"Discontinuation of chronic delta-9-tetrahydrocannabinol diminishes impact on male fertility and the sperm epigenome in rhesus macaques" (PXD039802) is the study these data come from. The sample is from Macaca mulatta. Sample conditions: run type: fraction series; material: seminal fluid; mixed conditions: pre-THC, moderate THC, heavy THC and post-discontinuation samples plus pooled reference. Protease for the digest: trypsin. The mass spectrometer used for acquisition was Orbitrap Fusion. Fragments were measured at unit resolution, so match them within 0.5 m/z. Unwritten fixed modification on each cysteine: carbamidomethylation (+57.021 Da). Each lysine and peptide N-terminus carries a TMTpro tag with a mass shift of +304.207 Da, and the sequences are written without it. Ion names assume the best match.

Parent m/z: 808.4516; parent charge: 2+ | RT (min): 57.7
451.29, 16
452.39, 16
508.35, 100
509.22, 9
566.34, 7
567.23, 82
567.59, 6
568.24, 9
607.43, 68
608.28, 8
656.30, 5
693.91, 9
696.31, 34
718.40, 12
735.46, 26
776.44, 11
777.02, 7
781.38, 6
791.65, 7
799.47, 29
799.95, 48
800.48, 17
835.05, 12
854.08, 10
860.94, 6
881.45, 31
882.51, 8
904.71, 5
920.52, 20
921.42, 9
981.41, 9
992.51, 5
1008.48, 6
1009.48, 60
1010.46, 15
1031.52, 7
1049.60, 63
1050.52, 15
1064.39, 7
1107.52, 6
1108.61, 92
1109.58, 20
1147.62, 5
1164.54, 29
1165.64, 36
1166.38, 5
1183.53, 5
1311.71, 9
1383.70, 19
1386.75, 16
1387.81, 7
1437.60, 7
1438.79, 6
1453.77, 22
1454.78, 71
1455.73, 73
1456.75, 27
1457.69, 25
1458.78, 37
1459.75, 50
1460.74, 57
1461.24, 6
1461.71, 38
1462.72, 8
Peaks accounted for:
ion	m/z
y1	451.29
b1	452.39
y2	508.35
y2 M+1	509.22
b2	567.23
y3	607.43
y3 M+1	608.28
b3	696.31
y4-NH3	718.40
y4	735.46
precursor-H2O(2+)	799.47
b5	881.45
b5 M+1	882.51
y6	920.52
y6 M+1	921.42
b6-NH3	992.51
b6	1009.48
b6 M+1	1010.46
y7-H2O	1031.52
y7	1049.60
y7 M+1	1050.52
b7	1108.61
b7 M+1	1109.58
y8	1164.54
b8	1165.64
Interpretation: FDENAQVGK (high, 99%)
Modifications: only the fixed ones; Mass error: +1.5 ppm; Bonds covered: 7 of 8; Order not shown by the fragments: N4-A5